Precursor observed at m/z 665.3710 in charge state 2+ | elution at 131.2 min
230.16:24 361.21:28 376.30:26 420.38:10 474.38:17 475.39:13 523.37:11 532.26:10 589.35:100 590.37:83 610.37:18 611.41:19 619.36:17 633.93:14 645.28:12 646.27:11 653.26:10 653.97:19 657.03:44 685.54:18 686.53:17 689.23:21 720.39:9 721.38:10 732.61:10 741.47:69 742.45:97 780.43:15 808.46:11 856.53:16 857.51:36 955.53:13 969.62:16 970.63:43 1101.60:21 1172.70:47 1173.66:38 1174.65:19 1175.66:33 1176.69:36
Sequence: (tmt)-MLDMSFK(tmt)
ID confidence: confident, 99%
Modifications: a TMT 6/10/11-plex tag on the N-terminus and a TMT 6/10/11-plex tag on K7
Elemental formula: C54[13C]8H102N10[15N]2O15S2
Monoisotopic mass: 1328.7238 Da
Explained intensity: 29%
Cleavages seen: 6 of 6
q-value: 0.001
Protein match: Nesprin-2 (SYNE2, Q8WXH0)
Species: Homo sapiens
Observed mass: 1328.727 Da
Stretches of unproven order: none
Labelled peaks:
- b3, 589.35
- y4, 741.47
- b1, 361.21
- y1, 376.30
- y3, 610.37
- b2, 474.38
- y5, 856.53
- y6, 969.62
- y2, 523.37
- b4, 720.39

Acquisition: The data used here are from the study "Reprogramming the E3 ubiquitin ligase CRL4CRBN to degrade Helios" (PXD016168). Sample origin: Homo sapiens. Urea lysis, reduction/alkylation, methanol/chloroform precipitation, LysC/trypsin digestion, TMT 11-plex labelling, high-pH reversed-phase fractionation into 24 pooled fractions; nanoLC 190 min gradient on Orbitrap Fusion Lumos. The sample: run type: fraction series; strain: Jurkat; material: cells; health: T-cell acute lymphoblastic leukemia cell line; time: 4 hours; tmt channels: vehicle (DMSO) x3, ALV1 1 µM, ALV2 1 µM; fraction: 10. The proteins were cleaved with trypsin. The measurements used Orbitrap Fusion Lumos as the mass spectrometer and CID for fragmentation. Fragment tolerance: 0.5 m/z.